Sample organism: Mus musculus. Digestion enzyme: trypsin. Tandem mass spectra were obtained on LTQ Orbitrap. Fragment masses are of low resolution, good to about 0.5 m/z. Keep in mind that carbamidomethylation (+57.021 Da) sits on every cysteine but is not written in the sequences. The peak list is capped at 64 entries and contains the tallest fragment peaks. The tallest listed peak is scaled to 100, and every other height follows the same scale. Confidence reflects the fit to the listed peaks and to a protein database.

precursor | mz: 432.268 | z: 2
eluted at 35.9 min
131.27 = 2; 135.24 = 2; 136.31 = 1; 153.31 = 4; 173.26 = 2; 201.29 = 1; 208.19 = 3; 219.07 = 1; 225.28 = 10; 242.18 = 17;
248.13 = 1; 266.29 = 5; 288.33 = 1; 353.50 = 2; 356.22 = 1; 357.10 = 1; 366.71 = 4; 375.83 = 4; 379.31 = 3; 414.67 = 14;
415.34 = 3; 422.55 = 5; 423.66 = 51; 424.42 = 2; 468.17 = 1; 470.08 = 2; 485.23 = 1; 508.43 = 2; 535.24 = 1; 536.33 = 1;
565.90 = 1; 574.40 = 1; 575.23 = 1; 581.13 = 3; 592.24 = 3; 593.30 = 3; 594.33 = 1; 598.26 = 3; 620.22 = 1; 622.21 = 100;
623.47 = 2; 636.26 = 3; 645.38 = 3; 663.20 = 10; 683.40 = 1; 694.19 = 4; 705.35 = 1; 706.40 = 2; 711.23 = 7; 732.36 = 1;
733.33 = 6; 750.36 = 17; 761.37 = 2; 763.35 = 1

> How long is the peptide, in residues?
7 residues long.

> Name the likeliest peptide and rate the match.
LQNEILK[Label:13C(6)]
ID confidence: 0.99

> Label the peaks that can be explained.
{"266.29": "y2", "379.31": "y3", "508.43": "y4", "622.21": "y5", "750.36": "y6", "375.83": "y6(2+)", "242.18": "b2", "598.26": "b5", "711.23": "b6", "733.33": "y6-NH3", "225.28": "b2-NH3", "581.13": "b5-NH3", "423.66": "precursor-H2O(2+)"}

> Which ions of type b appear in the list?
b2, b5 and b6.

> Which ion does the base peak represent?
The peak at m/z 622.21 is assigned to y5, which represents the last 5 residues (NEILK), charge 1+.